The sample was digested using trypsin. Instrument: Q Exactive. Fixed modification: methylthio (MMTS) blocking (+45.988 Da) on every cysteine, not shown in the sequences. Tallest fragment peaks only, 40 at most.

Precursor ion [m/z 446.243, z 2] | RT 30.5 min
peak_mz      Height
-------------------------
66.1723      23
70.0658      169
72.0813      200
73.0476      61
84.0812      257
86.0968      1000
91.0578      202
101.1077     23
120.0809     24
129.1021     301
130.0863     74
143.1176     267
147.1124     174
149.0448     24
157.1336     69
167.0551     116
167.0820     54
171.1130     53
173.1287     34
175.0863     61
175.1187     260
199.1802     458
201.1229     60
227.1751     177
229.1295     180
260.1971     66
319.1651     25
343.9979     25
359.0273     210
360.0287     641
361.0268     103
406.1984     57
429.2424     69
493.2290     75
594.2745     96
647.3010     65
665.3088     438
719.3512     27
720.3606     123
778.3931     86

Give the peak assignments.
- y1, 147.1124
- y3, 319.1651
- y4, 406.1984
- y5, 493.2290
- y6, 594.2745
- y7, 665.3088
- y8, 778.3931
- b2, 227.1751
- y1-H2O, 129.1021
- y1-NH3, 130.0863
- y7-H2O, 647.3010
- a2, 199.1802
- imm K-NH3, 84.0812
- imm L/I, 86.0968
- imm K, 101.1077

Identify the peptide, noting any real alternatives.
LLATSSGDK
Reliability: 0.99

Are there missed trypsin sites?
The peptide contains none.